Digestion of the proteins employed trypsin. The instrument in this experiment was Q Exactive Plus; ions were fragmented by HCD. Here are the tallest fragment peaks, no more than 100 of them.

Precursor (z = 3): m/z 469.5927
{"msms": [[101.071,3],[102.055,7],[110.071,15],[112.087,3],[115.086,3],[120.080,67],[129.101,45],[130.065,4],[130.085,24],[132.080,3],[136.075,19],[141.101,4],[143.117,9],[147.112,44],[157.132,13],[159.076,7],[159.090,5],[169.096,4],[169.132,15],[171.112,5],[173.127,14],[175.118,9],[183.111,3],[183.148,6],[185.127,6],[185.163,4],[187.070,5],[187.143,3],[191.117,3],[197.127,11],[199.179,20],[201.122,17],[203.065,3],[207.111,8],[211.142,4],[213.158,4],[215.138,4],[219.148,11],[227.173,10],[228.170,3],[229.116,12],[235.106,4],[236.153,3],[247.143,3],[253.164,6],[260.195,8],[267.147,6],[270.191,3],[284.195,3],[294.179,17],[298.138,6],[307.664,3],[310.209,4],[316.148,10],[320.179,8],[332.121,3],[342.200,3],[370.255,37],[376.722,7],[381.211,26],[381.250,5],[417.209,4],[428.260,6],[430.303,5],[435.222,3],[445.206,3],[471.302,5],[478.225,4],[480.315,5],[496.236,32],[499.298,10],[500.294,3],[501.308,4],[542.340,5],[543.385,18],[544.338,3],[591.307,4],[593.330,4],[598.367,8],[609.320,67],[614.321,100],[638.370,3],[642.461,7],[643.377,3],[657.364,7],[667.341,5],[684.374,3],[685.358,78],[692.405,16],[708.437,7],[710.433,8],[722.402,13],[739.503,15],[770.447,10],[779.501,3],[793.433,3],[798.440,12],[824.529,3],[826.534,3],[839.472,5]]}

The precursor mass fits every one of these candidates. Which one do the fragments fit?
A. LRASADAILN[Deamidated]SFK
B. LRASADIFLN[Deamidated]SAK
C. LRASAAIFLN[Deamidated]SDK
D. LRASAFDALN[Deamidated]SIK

Best fit: A
Matching the b and y ions to the spectrum gives 14 for A, 8 for B, 4 for C and 6 for D.

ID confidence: 99%
Annotated peaks:
ion	m/z
b6	614.321
b7	685.358
immonium F	120.080
y5	609.320
y1-18	129.101
y1	147.112
y4	496.236
y3	381.211
y1-17	130.085
int(IL-28)	199.179
int(LN[Deamidated]-28)	201.122
y2	294.179
y6	722.402
int(AI-28)	157.132
b8	798.440
int(LN[Deamidated])	229.116
int(IL)	227.173
b5	499.298
int(LN[Deamidated]S)	316.148
a8	770.447
int(SF-28)	207.111
int(AS)	159.076
a7	657.364
b2-17	253.164
int(LN[Deamidated]S-18)	298.138
b4	428.260
int(AI)	185.127
a5	471.302
b7-18	667.341
int(AD)	187.070
y4-18	478.225
int(SF)	235.106
y5-18	591.307
b2	270.191
immonium R-17	112.087
b6^2	307.664
int(ILN[Deamidated])	342.200
y7	793.433
int(N[Deamidated]S)	203.065